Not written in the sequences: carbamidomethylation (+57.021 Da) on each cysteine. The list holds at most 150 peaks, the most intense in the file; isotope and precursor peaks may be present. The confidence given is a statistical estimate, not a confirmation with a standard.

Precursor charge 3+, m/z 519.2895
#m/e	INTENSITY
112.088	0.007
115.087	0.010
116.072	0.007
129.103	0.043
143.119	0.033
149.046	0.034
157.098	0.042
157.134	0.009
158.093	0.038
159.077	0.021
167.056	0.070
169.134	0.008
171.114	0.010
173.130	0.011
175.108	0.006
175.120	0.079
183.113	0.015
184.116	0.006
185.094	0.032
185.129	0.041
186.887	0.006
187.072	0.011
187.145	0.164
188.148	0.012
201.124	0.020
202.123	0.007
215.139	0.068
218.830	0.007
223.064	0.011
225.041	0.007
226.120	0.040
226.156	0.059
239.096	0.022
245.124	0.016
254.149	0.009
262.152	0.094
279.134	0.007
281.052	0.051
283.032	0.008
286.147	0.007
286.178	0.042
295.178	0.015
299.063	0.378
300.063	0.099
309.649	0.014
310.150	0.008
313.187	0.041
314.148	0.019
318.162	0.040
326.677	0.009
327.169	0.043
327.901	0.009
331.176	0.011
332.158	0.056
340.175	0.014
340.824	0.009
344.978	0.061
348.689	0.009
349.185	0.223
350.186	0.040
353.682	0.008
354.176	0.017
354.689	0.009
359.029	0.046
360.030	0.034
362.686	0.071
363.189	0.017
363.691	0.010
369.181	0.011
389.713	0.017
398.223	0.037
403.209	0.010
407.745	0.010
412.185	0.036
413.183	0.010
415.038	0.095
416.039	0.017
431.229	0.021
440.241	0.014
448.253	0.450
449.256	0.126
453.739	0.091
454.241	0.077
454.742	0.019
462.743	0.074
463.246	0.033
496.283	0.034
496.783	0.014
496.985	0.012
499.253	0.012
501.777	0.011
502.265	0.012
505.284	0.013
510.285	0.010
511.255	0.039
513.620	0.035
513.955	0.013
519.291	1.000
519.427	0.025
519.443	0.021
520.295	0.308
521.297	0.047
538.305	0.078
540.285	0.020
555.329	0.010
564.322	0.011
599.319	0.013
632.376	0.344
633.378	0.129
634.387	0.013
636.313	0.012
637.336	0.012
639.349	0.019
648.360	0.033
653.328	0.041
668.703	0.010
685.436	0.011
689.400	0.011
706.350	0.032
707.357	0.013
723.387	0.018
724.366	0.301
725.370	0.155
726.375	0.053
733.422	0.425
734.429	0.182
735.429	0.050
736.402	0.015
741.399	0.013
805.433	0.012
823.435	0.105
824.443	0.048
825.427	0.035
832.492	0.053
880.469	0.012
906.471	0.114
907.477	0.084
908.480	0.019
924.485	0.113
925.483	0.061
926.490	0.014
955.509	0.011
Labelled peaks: y1 +R = 175.120; y2 +S = 262.152; y3 +S = 349.185; y4 +V = 448.253; y6 +IA = 632.376; y7 +T = 733.422; y8 +V = 832.492; b2 +SP = 185.094; b3 +K = 313.187; b3^2 = 157.098; b5 +PQ = 538.305; b6 +N(deam) = 653.328; b6^2 = 327.169; b7 +A = 724.366; b7^2 = 362.686; b8 +V = 823.435; b9 +T = 924.485; b9^2 = 462.743; y1-NH3 = 158.093; y2-NH3 = 245.124; y3-H2O = 331.176; y3-NH3 = 332.158; y4-NH3 = 431.229; y5-NH3 = 502.265; y8-H2O^2 = 407.745; b3-H2O = 295.178; b6-H2O^2 = 318.162; b7-H2O = 706.350; b7-H2O^2 = 353.682; b7-NH3^2 = 354.176; b9-H2O = 906.471; b9-H2O^2 = 453.739; b10-H2O^2 = 510.285; b13-NH3^2 = 639.349; precursor^3 = 519.291; int(AV-CO) = 143.119; int(IA-CO) = 157.134; int(N(deam)A-CO) = 159.077; int(AV) = 171.114; int(VT-CO) = 173.130; int(VT-H2O) = 183.113; int(IA) = 185.129; int(N(deam)A) = 187.072; int(TI-CO) = 187.145; int(VT) = 201.124; int(TI) = 215.139; int(PQ) = 226.120; int(PK) = 226.156; int(TIA) = 286.178; int(PQN(deam)A) = 412.185; int(PQN(deam)AV) = 511.255; int(PKPQN(deam)A) = 637.336; imm(R-NH3) = 112.088; int(TI-CO) 13C = 188.148; y3 13C = 350.186; b7^2 13C = 363.189; b7^2 13C2 = 363.691; y4 13C = 449.256; b9-H2O^2 13C = 454.241; b9-H2O^2 13C2 = 454.742; b9^2 13C = 463.246; y6 13C = 633.378; y6 13C2 = 634.387; b7-H2O 13C = 707.357; b7 13C = 725.370; b7 13C2 = 726.375; y7 13C = 734.429; y7 13C2 = 735.429; b8 13C = 824.443; b9-H2O 13C = 907.477; b9-H2O 13C2 = 908.480; b9 13C = 925.483; b9 13C2 = 926.490
Possible identities: {"SPKPQN(deam)AVTIAVSSR": "very likely", "SPKPQ(deam)NAVTIAVSSR": "long shot"}
PTMs: deamidation on N6
Calculated monoisotopic mass: 1554.8366 Da
Mass error: +6.5 ppm
Measured neutral mass: 1554.847 Da
Order not shown by the fragments: S1-P2, P4-Q5, I10-A11

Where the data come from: The origin of the sample is Homo sapiens. Proteins were subjected to digestion with trypsin. Ions fragmented via HCD.